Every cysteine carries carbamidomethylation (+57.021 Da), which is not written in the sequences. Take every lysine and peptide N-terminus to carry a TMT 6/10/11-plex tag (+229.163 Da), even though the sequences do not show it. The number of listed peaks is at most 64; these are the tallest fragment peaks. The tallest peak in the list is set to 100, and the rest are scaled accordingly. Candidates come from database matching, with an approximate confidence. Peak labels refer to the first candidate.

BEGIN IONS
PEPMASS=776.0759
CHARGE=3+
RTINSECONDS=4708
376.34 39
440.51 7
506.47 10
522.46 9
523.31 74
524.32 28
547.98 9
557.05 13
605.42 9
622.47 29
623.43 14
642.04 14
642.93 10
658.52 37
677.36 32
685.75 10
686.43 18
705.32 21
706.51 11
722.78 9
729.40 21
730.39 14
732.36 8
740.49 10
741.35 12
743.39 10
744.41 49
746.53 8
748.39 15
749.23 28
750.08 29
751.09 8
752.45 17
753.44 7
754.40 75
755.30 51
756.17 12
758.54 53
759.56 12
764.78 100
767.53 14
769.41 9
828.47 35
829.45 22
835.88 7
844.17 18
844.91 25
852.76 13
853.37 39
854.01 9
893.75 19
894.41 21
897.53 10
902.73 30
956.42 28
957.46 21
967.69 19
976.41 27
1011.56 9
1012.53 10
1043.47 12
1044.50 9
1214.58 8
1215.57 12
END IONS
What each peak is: y1 376.34, y2 523.31, y3 622.47, y4 769.41, y5 897.53, y6 1011.56, y7++ 557.05, y11++ 750.08, b5 729.40, b6 828.47, b8 1043.47, b8++ 522.46, b10 1214.58, b11++ 658.52, b14++ 853.37, b15++ 902.73, y4-NH3 752.45, y3-NH3 or y8-NH3++ 605.42, y2 M+1 524.32, y3 M+1 623.43, y4-NH3 M+1 753.44, b6 M+1 829.45, b8 M+1 1044.50
Call: VN[Deamidated]GEVVQSGNTNQM[Oxidation]VFK
ID confidence: 90%
Elemental formula: C94[13C]8H166N24[15N]2O33S
Share of listed intensity explained: 37%
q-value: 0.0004
Species: Homo sapiens
Measured neutral mass: 2325.206 Da
Order not shown by the fragments: V1-V5, Q7-S8, G9-N10

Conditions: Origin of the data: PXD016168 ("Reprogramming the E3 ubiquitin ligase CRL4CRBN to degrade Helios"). Source organism: Homo sapiens. Sample details: run type: fraction series; strain: Jurkat; material: cells; health: T-cell acute lymphoblastic leukemia cell line; time: 4 hours; tmt channels: vehicle (DMSO) x3, ALV1 1 µM, ALV2 1 µM; fraction: 5. Protease used: trypsin. Instrument = Orbitrap Fusion Lumos; fragmentation = CID. The fragment scans are low resolution (about ±0.5 m/z).